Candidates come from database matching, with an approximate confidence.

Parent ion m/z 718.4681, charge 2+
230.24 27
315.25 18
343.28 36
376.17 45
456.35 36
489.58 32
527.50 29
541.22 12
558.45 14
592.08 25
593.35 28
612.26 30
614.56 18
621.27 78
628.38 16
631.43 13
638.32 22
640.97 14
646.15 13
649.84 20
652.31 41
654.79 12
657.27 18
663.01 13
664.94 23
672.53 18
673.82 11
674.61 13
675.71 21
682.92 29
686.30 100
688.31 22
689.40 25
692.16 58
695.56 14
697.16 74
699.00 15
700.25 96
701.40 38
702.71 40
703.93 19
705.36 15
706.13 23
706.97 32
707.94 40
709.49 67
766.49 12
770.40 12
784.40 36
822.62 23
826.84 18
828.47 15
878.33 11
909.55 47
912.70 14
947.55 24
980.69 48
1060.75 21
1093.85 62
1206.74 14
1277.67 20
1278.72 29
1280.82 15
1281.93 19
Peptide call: (+229.16)-ILASK(+42.01)YLK(+229.16)
Confidence: 0.99
Elemental formula: C63[13C]8H120N12[15N]2O16; Explained intensity: 32%; Bond coverage: 7 of 7; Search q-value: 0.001; Protein: Chromatin accessibility complex protein 1 (CHRAC1, Q9NRG0); Organism: Homo sapiens; Neutral mass: 1434.922 Da
Annotation: 376.17 -> y1, 489.58 -> y2, 652.31 -> y3, 822.62 -> y4, 909.55 -> y5, 980.69 -> y6, 1093.85 -> y7, 343.28 -> b1, 456.35 -> b2, 527.50 -> b3, 614.56 -> b4, 784.40 -> b5, 947.55 -> b6, 1060.75 -> b7, 766.49 -> b5-H2O, 315.25 -> a1, 709.49 -> precursor-H2O 2+

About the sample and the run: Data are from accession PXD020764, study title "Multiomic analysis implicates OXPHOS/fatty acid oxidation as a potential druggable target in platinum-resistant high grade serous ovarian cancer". The biological material was derived from Homo sapiens. The sample: material: cells; health: high grade serous ovarian cancer; extract: acetyl-lysine peptide enrichment (acetylome); multiplexed conditions: cell line pairs (platinum-sensitive and resistant), carboplatin 8 h, 24 h or vehicle, plus bridge channel. The peptides come from proteins digested with trypsin. Fragmentation was carried out by CID, with Orbitrap Fusion as the instrument. The fragment scans are low resolution (about ±0.5 m/z).